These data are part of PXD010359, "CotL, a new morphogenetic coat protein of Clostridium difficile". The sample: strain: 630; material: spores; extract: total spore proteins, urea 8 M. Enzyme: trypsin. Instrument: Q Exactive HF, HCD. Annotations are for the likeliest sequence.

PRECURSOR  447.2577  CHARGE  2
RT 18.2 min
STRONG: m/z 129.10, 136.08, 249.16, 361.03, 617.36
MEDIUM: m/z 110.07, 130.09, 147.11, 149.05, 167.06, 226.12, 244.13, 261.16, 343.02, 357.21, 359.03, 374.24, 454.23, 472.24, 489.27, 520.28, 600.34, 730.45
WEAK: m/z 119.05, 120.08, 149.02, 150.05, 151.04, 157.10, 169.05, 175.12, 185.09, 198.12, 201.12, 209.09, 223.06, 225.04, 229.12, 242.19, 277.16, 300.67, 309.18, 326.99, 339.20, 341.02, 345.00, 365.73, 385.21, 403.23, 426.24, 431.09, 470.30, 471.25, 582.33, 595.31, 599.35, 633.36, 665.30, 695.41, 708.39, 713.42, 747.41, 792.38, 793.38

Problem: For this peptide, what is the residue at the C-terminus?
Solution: Lysine, i.e. K.

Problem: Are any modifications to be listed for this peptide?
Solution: No.

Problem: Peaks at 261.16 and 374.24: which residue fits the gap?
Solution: Taking the difference yields 113.08, in agreement with leucine or isoleucine (L/I), residue mass 113.08.

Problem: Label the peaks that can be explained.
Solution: 147.11 is y1 +K; 261.16 is y2 +N; 374.24 is y3 +I; 489.27 is y4 +D; 617.36 is y5 +K; 309.18 is y5++; 730.45 is y6 +L; 365.73 is y6++; 277.16 is b2 +YL; 520.28 is b4 +KD; 633.36 is b5 +I; 747.41 is b6 +N; 129.10 is y1-H2O; 130.09 is y1-NH3; 244.13 is y2-NH3; 357.21 is y3-NH3; 472.24 is y4-NH3; 599.35 is y5-H2O; 600.34 is y5-NH3; 300.67 is y5-NH3++; 713.42 is y6-NH3; 249.16 is a2; 201.12 is int. DI-CO; 229.12 is int. DI; 242.19 is int. LK; 470.30 is int. LKDI; 136.08 is imm Y

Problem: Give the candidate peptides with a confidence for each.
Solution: YLKDINK
ID confidence: near certain, 99%

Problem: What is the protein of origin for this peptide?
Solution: Dihydrofolate synthase/folylpolyglutamate synthase (folC, Q17ZZ4), residues 273 to 279.